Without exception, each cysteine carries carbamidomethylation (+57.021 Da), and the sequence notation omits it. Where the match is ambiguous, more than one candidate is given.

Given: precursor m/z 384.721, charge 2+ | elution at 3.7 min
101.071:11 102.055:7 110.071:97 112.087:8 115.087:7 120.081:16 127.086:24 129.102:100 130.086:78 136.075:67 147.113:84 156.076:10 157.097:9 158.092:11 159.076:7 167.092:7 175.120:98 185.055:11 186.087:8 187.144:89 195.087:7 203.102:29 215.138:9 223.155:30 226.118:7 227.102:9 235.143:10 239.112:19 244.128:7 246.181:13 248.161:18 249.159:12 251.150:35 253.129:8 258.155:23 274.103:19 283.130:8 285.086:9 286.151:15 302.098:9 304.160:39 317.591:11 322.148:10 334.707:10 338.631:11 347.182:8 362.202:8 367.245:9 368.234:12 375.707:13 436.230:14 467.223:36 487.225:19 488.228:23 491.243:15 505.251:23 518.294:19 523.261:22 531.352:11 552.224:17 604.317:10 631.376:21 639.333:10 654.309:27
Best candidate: HLNASVK (confidence 0.99)
Modifications: none
Formula: C33H57N11O10
Explained intensity: 39%
Bond coverage: 5 of 6
Observed mass: 767.427 Da
Annotation: 129.102 y1-H2O, 110.071 Imm-H, 147.113 y1, 130.086 y1-NH3, 251.150 b2, 223.155 a2, 505.251 b5-H2O, 523.261 b5, 631.376 y6, 518.294 y5, 436.230 b4, 246.181 y2, 604.317 b6-H2O, 347.182 b3-H2O, 253.129 b5-H2O(2+)

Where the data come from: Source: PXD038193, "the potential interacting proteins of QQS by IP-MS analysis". The sample is from Arabidopsis thaliana. Sample conditions: material: anthers; time: flower stage 12-15; genotype: wild type; extract: anti-FLAG immunoprecipitation. Digestion of the proteins employed trypsin. Fragmentation was carried out by HCD, with LTQ as the instrument.